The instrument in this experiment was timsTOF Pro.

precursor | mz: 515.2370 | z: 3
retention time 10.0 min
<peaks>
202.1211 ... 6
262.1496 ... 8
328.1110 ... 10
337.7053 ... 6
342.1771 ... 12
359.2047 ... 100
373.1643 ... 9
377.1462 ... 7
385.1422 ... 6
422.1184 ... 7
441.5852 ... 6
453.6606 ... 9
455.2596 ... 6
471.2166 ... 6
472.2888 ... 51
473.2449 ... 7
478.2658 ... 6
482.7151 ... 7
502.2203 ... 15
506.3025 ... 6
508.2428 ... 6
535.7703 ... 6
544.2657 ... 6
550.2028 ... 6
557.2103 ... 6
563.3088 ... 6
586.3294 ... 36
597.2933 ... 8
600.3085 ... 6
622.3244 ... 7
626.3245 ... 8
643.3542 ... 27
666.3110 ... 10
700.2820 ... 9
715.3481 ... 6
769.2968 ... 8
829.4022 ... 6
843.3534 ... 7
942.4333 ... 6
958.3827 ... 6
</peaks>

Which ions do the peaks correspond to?
y2: 262.1496
b3: 328.1110
y3-NH3: 342.1771
y3: 359.2047
y4-NH3: 455.2596
y9-H2O 2+: 471.2166
y4: 472.2888
y10-NH3 2+: 535.7703
y5: 586.3294
y6-NH3: 626.3245
y6: 643.3542
y12 2+: 666.3110
b6: 700.2820
b7-H2O: 769.2968
y9-NH3: 942.4333
b9: 958.3827

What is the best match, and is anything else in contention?
DPDEKDSNGNLPSR
Conf.: confident, 99%